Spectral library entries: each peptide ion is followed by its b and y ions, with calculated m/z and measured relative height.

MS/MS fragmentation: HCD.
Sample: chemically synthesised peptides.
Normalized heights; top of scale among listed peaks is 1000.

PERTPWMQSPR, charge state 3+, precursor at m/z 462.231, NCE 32
136.589 | 20 (y2²⁺)
175.119 | 220 (y1)
192.106 | 10 (b3²⁺)
227.103 | 40 (b2)
242.629 | 80 (b4²⁺)
244.135 | 10 (y4²⁺)
272.172 | 160 (y2)
291.156 | 120 (b5²⁺)
309.655 | 20 (y5²⁺)
359.204 | 450 (y3)
383.204 | 70 (b3)
384.195 | 340 (b6²⁺)
449.716 | 80 (b7²⁺)
451.221 | 30 (y7²⁺)
484.251 | 170 (b4)
487.262 | 1000 (y4)
513.745 | 10 (b8²⁺)
579.795 | 180 (y9²⁺)
581.304 | 30 (b5)
618.303 | 750 (y5)
644.317 | 510 (y10²⁺)
767.383 | 400 (b6)
804.382 | 100 (y6)
898.424 | 90 (b7)
901.435 | 30 (y7)

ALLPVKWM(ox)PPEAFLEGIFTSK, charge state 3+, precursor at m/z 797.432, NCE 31
147.113 | 90 (y1)
185.128 | 1000 (b2)
234.145 | 170 (y2)
298.176 | 10 (y5²⁺)
298.213 | 170 (b3)
335.193 | 230 (y3)
395.265 | 10 (b4)
478.275 | 20 (b8²⁺)
482.261 | 280 (y4)
595.345 | 120 (y5)
639.849 | 20 (b11²⁺)
652.366 | 280 (y6)
669.851 | 60 (y12²⁺)
718.377 | 400 (y13²⁺)
781.409 | 280 (y7)
808.508 | 50 (b7)
894.493 | 200 (y8)
948.982 | 40 (y16²⁺)
955.543 | 140 (b8)
1041.562 | 140 (y9)
1047.042 | 130 (y18²⁺)
1103.584 | 30 (y19²⁺)
1112.599 | 110 (y10)
1241.641 | 30 (y11)
1338.694 | 90 (y12)
1349.729 | 10 (b12)
1435.747 | 280 (y13)
1582.782 | 20 (y14)
1768.861 | 20 (y15)

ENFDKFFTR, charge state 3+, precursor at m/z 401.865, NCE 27
175.119 | 130 (y1)
212.121 | 60 (y3²⁺)
244.093 | 40 (b2)
276.167 | 640 (y2)
285.655 | 40 (y4²⁺)
349.703 | 220 (y5²⁺)
407.216 | 330 (y6²⁺)
423.235 | 1000 (y3)
480.751 | 510 (y7²⁺)
537.772 | 110 (y8²⁺)
570.303 | 700 (y4)
698.398 | 110 (y5)
813.425 | 110 (y6)

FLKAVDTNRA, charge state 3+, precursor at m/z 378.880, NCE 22
231.127 | 120 (y4²⁺)
246.156 | 50 (y2)
261.160 | 150 (b2)
280.184 | 40 (b5²⁺)
288.640 | 90 (y5²⁺)
337.697 | 310 (b6²⁺)
360.199 | 440 (y3)
388.221 | 30 (b7²⁺)
389.255 | 50 (b3)
437.741 | 1000 (y8²⁺)
460.292 | 170 (b4)
461.247 | 720 (y4)
494.283 | 990 (y9²⁺)
523.293 | 90 (b9²⁺)
559.360 | 140 (b5)
576.274 | 740 (y5)
674.387 | 150 (b6)
675.342 | 110 (y6)
746.379 | 310 (y7)

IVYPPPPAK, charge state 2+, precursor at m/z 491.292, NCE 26
147.113 | 10 (y1)
213.160 | 630 (b2)
255.158 | 40 (y5²⁺)
303.684 | 340 (y6²⁺)
315.203 | 20 (y3)
376.223 | 100 (b3)
385.216 | 420 (y7²⁺)
412.255 | 140 (y4)
509.308 | 590 (y5)
606.361 | 1000 (y6)
769.424 | 560 (y7)
868.493 | 40 (y8)

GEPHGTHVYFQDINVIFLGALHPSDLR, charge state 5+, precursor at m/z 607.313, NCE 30
175.119 | 30 (y1)
288.203 | 670 (y2)
362.690 | 40 (y6²⁺)
408.193 | 30 (b8²⁺)
421.183 | 20 (b4)
454.751 | 40 (y8²⁺)
483.262 | 450 (y9²⁺)
489.725 | 90 (b9²⁺)
539.804 | 310 (y10²⁺)
563.259 | 110 (b10²⁺)
587.315 | 610 (y5)
613.338 | 860 (y11²⁺)
627.289 | 180 (b11²⁺)
669.880 | 270 (y12²⁺)
684.802 | 1000 (b12²⁺)
719.414 | 30 (y13²⁺)
724.374 | 270 (y6)
741.344 | 310 (b13²⁺)
776.436 | 80 (y14²⁺)
798.365 | 700 (b14²⁺)
815.379 | 120 (b8)
837.458 | 110 (y7)
847.900 | 270 (b15²⁺)
908.495 | 20 (y8)
965.516 | 270 (y9)
978.443 | 80 (b9)
1078.600 | 70 (y10)
1125.511 | 40 (b10)

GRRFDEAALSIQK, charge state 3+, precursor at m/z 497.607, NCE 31
147.113 | 210 (y1)
259.153 | 20 (b4²⁺)
275.171 | 80 (y2)
316.667 | 310 (b5²⁺)
381.188 | 50 (b6²⁺)
388.255 | 20 (y3)
416.707 | 20 (b7²⁺)
452.225 | 110 (b8²⁺)
475.287 | 30 (y4)
508.767 | 210 (b9²⁺)
552.283 | 1000 (b10²⁺)
588.372 | 20 (y5)
608.825 | 390 (b11²⁺)
632.326 | 20 (b5)
672.855 | 330 (b12²⁺)
730.446 | 20 (y7)
859.488 | 30 (y8)

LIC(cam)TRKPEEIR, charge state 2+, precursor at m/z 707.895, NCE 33
175.119 | 370 (y1)
227.175 | 60 (b2)
288.203 | 1000 (y2)
387.206 | 30 (b3)
417.246 | 140 (y3)
514.796 | 70 (y8²⁺)
546.288 | 30 (y4)
564.298 | 20 (b9²⁺)
594.811 | 40 (y9²⁺)
620.840 | 20 (b10²⁺)
643.341 | 200 (y5)
644.355 | 130 (b5)
651.353 | 20 (y10²⁺)
771.436 | 190 (y6)
772.450 | 130 (b6)
998.545 | 160 (b8)
1127.588 | 680 (b9)
1240.672 | 120 (b10)